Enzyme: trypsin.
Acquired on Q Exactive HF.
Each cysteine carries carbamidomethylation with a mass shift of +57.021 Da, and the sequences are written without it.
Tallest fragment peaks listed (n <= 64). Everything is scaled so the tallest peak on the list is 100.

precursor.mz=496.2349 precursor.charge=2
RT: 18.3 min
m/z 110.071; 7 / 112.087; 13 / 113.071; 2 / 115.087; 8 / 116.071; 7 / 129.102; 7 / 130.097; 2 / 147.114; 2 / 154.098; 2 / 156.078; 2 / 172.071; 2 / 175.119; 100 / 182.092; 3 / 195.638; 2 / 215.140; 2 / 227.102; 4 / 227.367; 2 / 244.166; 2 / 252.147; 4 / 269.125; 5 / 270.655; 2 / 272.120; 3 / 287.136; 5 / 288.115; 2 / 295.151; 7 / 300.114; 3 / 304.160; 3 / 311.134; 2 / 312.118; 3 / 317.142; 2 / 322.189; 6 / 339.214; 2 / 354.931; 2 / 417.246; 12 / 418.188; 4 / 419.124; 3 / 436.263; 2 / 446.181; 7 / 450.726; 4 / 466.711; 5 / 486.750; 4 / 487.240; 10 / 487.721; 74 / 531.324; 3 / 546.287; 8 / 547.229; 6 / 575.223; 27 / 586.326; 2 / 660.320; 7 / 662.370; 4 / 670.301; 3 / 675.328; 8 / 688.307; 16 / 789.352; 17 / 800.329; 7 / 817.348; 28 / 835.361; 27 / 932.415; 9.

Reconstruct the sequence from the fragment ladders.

The neutral mass of the precursor (m/z 496.2349, 2+) is 990.455 Da.

y ladder as read from the C-terminus, with water plus a proton (19.018) as the base:
y1 175.119: +156.101 = R
y2 304.160: +129.041 = E
y3 417.246: +113.086 = L/I
y4 546.287: +129.041 = E
y5 675.328: +129.041 = E
y6 835.361: +160.033 = C(+57.02)
What remains between the final y ion and the whole peptide (MH+)? 156.10 = R

Starting from a proton (1.007), the b series reads from the N-terminus:
b2 317.142: +316.135 = a mass that would fit C(+57.02) + R
b3 446.181: +129.039 = E
b4 575.223: +129.042 = E
b5 688.307: +113.084 = L/I
b6 817.348: +129.041 = E
Spacing between the final b ion and MH+ minus water: 156.10 = R

RCEELER matches; calculated mass 990.455 Da. The steps do not tell L from I, so the letters chosen there are not shown by the ladders.

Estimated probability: 99%
Peak assignments: [(112.087, "imm. R-NH3"), (175.119, "y1"), (287.136, "y2-NH3"), (288.115, "b4^2"), (300.114, "b2-NH3"), (304.160, "y2"), (317.142, "b2"), (417.246, "y3"), (418.188, "y6^2"), (419.124, "int CEE"), (446.181, "b3"), (487.721, "precursor-NH3^2"), (546.287, "y4"), (547.229, "a4"), (575.223, "b4"), (670.301, "b5-H2O"), (675.328, "y5"), (688.307, "b5"), (789.352, "a6"), (800.329, "b6-NH3"), (817.348, "b6"), (835.361, "y6")]